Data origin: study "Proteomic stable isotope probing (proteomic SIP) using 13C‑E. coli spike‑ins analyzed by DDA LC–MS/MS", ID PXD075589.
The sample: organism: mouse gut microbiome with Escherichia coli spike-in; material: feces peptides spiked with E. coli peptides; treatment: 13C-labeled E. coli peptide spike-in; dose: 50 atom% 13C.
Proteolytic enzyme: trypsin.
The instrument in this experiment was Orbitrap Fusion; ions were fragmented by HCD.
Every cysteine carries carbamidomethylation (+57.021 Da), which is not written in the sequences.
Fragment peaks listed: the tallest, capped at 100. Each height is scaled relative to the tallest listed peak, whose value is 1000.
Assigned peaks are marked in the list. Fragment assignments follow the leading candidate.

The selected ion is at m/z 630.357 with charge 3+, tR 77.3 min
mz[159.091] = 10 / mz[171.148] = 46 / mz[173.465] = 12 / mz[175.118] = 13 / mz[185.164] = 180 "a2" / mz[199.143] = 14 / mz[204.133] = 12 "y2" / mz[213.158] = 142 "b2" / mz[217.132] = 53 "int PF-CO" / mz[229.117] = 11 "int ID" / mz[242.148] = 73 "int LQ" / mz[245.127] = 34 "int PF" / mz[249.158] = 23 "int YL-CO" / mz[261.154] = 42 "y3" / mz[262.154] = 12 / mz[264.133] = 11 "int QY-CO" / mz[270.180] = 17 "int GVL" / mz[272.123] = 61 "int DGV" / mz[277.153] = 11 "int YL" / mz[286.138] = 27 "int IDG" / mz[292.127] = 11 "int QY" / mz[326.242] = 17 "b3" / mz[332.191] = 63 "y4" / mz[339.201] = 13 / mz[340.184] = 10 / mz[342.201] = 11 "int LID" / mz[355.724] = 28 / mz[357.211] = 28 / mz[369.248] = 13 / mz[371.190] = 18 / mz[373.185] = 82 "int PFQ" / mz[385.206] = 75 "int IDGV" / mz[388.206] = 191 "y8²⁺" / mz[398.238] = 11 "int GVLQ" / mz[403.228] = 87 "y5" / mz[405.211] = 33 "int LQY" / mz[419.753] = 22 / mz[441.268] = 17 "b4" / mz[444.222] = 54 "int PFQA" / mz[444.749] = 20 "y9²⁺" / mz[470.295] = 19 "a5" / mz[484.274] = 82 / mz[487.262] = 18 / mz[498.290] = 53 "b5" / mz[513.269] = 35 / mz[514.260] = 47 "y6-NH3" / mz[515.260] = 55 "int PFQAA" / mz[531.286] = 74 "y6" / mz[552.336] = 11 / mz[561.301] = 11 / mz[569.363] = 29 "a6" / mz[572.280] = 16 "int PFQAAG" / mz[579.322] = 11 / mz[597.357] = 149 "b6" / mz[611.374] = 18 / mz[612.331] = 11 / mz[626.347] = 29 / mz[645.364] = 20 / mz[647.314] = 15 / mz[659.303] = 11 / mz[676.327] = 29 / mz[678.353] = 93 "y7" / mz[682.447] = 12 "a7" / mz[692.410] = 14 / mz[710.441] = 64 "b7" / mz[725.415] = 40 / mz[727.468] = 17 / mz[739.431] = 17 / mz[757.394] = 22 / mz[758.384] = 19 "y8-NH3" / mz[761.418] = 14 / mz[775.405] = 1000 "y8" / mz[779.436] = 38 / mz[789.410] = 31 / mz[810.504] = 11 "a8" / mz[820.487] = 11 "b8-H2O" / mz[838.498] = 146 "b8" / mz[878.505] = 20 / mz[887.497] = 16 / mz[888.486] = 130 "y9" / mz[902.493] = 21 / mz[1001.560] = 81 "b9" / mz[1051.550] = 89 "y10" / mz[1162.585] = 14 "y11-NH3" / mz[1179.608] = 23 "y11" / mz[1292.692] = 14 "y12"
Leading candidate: VLIDGVLQYLPFQAAGGK
Chance of being right: 0.99
Alternatives: none found
Formula: C89H141N21O24; Explained intensity: 82%; Bonds covered: 15 of 17; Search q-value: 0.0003